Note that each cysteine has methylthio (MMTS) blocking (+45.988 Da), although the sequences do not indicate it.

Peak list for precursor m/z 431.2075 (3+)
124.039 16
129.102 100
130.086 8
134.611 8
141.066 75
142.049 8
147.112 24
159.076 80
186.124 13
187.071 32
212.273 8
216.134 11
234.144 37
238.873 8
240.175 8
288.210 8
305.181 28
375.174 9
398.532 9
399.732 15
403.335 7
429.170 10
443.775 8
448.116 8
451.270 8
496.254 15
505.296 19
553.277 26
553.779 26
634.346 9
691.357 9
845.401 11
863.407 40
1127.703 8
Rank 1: GEGGKGDGESLASK [99%]
PTMs: none
Molecular formula: C51H86N16O23
Mass error: -3.5 ppm
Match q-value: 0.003
Precursor neutral mass: 1290.601 Da
Residues whose order the peaks leave open: G1-E2, G6-D7, G8-E9, S10-L11
Ion assignments: 129.10 -> y1-H2O; 159.08 -> a2; 863.41 -> y9; 234.14 -> y2; 187.07 -> b2; 305.18 -> y3; 553.78 -> y12(2+) M+1; 553.28 -> y12(2+); 147.11 -> y1; 505.30 -> y5; 496.25 -> y10(2+); 186.12 -> internal-GK; 845.40 -> y9-H2O; 216.13 -> y2-H2O; 429.17 -> b10-NH3(2+); 691.36 -> y7; 130.09 -> y1-NH3

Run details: The specimen is from Marchantia polymorpha. The protease used was trypsin. Instrument and fragmentation method: Orbitrap Exploris 480, HCD.